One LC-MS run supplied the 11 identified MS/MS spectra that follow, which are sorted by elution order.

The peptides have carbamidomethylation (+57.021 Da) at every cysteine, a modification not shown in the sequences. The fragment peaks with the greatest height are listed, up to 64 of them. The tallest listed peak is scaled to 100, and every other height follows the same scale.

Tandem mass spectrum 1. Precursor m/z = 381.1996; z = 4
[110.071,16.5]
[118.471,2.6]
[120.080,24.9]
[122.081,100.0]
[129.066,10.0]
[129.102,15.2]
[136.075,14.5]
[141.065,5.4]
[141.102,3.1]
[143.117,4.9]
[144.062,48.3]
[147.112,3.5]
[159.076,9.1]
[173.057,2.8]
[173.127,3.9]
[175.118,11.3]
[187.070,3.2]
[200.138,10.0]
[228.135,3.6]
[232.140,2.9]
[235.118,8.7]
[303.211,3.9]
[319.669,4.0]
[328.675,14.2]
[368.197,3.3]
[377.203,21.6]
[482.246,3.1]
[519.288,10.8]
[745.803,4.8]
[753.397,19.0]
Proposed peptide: GAADGGLNIPHSEKR - good
Peak annotations:
* 110.07 = H immonium
* 129.07 = b2
* 175.12 = y1
* 228.14 = GGL internal
* 303.21 = y2
* 319.67 = y5-H2O^2+
* 328.68 = y5^2+
* 368.20 = y6-H2O^2+
* 377.20 = y6^2+
* 482.25 = y8-NH3^2+
* 519.29 = y4
* 753.40 = y6

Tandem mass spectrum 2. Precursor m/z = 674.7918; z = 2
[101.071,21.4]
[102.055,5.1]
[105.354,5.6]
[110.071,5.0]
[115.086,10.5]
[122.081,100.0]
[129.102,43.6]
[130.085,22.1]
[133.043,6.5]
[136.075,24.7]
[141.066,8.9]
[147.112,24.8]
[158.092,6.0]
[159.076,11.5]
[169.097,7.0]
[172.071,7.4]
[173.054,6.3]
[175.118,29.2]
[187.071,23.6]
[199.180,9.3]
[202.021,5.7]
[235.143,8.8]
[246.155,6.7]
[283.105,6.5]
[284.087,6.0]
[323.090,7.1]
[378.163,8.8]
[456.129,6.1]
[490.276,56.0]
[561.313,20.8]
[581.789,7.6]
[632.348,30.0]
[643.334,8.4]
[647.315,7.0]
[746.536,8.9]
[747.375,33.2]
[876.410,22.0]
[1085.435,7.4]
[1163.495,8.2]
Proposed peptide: GEDGNEDAAPFAR - firm
Peak annotations:
* 102.06 = E immonium
* 158.09 = y1-NH3
* 159.08 = a2
* 169.10 = AP internal
* 172.07 = GN internal
* 173.05 = DG internal
* 175.12 = y1
* 187.07 = b2
* 246.16 = y2
* 284.09 = b3-H2O
* 490.28 = y4
* 561.31 = y5
* 632.35 = y6
* 747.38 = y7
* 876.41 = y8

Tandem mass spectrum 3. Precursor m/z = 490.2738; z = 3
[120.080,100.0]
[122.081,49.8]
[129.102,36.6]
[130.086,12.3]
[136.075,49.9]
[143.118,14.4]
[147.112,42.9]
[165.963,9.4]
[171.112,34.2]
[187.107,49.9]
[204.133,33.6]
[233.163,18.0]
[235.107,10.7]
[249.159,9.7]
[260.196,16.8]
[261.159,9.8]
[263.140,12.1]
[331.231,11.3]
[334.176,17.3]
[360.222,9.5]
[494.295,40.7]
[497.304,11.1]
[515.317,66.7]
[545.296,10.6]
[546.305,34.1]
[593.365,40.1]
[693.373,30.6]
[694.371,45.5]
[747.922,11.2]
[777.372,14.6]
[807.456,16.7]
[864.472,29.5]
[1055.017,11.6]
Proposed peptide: KTVTAM[+15.9949]DIVYALK - good
Peak annotations:
* 129.10 = y1-H2O
* 130.09 = y1-NH3
* 136.08 = Y immonium
* 147.11 = y1
* 260.20 = y2
* 331.23 = y3
* 334.18 = VYA internal
* 494.30 = y4
* 593.37 = y5

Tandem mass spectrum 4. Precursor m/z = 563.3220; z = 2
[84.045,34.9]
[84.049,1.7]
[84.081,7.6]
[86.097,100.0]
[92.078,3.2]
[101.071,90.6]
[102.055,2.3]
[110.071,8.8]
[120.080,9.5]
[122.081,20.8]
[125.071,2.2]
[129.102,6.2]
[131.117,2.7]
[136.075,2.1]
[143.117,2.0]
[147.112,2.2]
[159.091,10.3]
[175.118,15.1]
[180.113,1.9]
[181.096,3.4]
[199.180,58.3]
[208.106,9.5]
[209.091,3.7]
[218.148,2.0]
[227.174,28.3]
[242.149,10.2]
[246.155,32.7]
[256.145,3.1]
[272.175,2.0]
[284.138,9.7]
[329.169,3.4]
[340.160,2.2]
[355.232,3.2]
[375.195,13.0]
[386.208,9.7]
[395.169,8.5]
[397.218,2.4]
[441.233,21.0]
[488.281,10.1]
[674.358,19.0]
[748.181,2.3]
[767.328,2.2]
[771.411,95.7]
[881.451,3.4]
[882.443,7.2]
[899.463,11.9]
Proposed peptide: LLQPWLEAR - firm
Peak annotations:
* 84.05 = E-H2O immonium
* 86.10 = L/I immonium
* 101.07 = Q immonium
* 102.06 = E immonium
* 159.09 = W immonium
* 175.12 = y1
* 199.18 = a2
* 227.17 = b2
* 242.15 = LQ internal
* 246.16 = y2
* 256.15 = PW-CO internal
* 284.14 = PW internal
* 329.17 = y5-NH3^2+
* 355.23 = b3
* 375.20 = y3
* 386.21 = y6^2+
* 397.22 = PWL internal
* 441.23 = y7-H2O^2+
* 488.28 = y4
* 674.36 = y5
* 771.41 = y6
* 881.45 = y7-H2O
* 882.44 = y7-NH3
* 899.46 = y7

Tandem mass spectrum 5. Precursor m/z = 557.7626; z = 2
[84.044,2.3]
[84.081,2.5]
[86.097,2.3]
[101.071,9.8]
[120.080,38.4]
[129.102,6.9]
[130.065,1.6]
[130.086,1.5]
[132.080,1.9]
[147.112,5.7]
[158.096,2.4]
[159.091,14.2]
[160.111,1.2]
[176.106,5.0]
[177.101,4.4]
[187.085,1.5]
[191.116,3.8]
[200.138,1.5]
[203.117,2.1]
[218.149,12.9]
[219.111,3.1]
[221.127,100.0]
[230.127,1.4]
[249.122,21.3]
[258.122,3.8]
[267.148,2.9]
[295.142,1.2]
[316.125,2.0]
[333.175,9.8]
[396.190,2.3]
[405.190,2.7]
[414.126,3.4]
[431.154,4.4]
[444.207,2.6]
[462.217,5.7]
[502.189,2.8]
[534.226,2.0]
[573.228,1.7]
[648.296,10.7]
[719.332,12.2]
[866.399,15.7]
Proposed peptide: FTFSANDNAK - good
Peak annotations:
* 84.08 = K-NH3 immonium
* 120.08 = F immonium
* 129.10 = y1-H2O
* 130.09 = y1-NH3
* 147.11 = y1
* 200.14 = y2-H2O
* 218.15 = y2
* 221.13 = a2
* 249.12 = b2
* 396.19 = b3
* 719.33 = y7
* 866.40 = y8

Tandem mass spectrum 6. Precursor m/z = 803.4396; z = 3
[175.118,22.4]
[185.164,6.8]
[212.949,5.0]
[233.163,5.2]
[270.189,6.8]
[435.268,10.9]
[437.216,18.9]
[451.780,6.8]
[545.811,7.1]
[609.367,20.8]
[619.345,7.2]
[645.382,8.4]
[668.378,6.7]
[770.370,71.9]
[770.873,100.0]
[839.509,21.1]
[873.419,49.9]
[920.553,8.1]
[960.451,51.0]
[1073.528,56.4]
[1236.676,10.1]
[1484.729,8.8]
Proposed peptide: LRPLEPTLSTQVISPQALECR - good
Peak annotations:
* 175.12 = y1
* 270.19 = b2
* 437.22 = y7^2+
* 451.78 = b8-H2O^2+
* 545.81 = b10-H2O^2+
* 609.37 = b5
* 668.38 = b12^2+
* 873.42 = y7
* 920.55 = b8
* 960.45 = y8
* 1073.53 = y9
* 1236.68 = b11

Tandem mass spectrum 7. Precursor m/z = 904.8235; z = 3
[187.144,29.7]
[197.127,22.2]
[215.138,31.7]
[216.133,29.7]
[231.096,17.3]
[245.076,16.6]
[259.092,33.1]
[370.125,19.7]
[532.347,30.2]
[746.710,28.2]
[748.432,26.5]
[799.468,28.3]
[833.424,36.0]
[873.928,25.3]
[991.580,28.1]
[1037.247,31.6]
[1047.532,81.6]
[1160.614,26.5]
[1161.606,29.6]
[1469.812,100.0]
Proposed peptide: LTEEEELALSKPVLIDVADDKGVTK - good
Peak annotations:
* 187.14 = a2
* 197.13 = b2-H2O
* 215.14 = b2
* 216.13 = SK internal
* 231.10 = TE internal
* 259.09 = EE internal
* 532.35 = y5
* 799.47 = y15^2+
* 833.42 = y8
* 991.58 = y19^2+
* 1047.53 = y10
* 1160.61 = y11
* 1469.81 = y14

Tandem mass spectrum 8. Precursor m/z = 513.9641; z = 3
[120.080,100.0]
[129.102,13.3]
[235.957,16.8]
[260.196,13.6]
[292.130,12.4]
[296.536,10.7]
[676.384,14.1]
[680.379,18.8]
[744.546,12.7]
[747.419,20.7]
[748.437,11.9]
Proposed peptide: KYQIFLASESLIK - good
Peak annotations:
* 120.08 = F immonium
* 129.10 = y1-H2O
* 260.20 = y2
* 292.13 = YQ internal
* 676.38 = y6
* 680.38 = b5
* 747.42 = y7

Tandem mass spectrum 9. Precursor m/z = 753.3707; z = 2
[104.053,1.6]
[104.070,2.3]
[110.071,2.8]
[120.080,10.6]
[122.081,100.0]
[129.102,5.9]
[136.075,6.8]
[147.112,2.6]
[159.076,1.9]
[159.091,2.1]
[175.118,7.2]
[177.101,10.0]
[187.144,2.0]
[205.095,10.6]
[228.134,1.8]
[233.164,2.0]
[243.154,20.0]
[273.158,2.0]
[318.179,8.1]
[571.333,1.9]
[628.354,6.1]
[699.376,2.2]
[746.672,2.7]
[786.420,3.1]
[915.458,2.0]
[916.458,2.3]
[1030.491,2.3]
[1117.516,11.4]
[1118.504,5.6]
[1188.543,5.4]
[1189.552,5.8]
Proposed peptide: GFLASDESAGPWLR - firm
Peak annotations:
* 120.08 = F immonium
* 159.09 = W immonium
* 175.12 = y1
* 177.10 = a2
* 205.10 = b2
* 318.18 = b3
* 571.33 = y4
* 628.35 = y5
* 699.38 = y6
* 786.42 = y7
* 915.46 = y8
* 916.46 = y8 isotope
* 1030.49 = y9
* 1117.52 = y10
* 1188.54 = y11
* 1189.55 = y11 isotope

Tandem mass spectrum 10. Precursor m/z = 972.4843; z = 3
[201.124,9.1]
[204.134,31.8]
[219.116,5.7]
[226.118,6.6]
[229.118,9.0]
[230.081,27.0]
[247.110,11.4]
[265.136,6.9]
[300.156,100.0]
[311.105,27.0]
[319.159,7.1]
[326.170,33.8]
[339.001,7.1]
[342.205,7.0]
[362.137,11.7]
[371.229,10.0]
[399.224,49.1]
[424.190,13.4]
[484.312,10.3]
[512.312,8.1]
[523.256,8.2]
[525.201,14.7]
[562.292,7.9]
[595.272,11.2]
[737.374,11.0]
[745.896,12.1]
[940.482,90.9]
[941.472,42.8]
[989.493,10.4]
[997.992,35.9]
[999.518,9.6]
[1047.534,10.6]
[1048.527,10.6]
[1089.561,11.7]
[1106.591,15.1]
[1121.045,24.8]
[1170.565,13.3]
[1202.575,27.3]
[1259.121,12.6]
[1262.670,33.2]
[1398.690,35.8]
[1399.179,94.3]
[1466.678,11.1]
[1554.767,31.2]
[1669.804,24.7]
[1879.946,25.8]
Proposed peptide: GIEVLYMIDPIDEYATQQLKEFDGK - good
Peak annotations:
* 204.13 = y2
* 300.16 = b3
* 319.16 = y3
* 326.17 = IDP internal
* 342.21 = IEV internal
* 371.23 = a4
* 399.22 = b4
* 484.31 = a5
* 512.31 = b5
* 595.27 = y5
* 941.47 = y16^2+
* 1121.05 = y19^2+
* 1202.58 = y20^2+
* 1259.12 = y21^2+

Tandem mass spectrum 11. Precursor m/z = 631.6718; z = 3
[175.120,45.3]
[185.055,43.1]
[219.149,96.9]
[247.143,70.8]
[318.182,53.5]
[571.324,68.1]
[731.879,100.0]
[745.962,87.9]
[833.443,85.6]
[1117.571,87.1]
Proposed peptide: VFALPTFHFYVPEIGR - good
Peak annotations:
* 175.12 = y1
* 219.15 = a2
* 247.14 = b2
* 318.18 = b3
* 571.32 = y5
* 731.88 = y12^2+
* 833.44 = y7
* 1117.57 = y9

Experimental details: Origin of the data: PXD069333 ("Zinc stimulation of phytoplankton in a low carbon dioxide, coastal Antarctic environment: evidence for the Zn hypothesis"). Shipboard incubation experiments with natural coastal Antarctic phytoplankton communities tested whether zinc, iron and vitamin B12 limit growth. Seawater was amended with iron, zinc, B12, combinations, or the iron chelator desferrioxamine B, and the biomass was analysed by metaproteomics to detect zinc and iron stress proteins. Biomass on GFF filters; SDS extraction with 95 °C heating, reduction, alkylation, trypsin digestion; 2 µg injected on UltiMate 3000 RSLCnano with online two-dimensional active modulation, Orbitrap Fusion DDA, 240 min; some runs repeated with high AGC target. Conditions of this sample: organism: marine phytoplankton community (marine metagenome); material: seawater particulate biomass on GFF filter; setting: coastal Antarctic surface ocean, shipboard incubation. The proteins were cleaved with trypsin. Spectra were acquired on Orbitrap Fusion.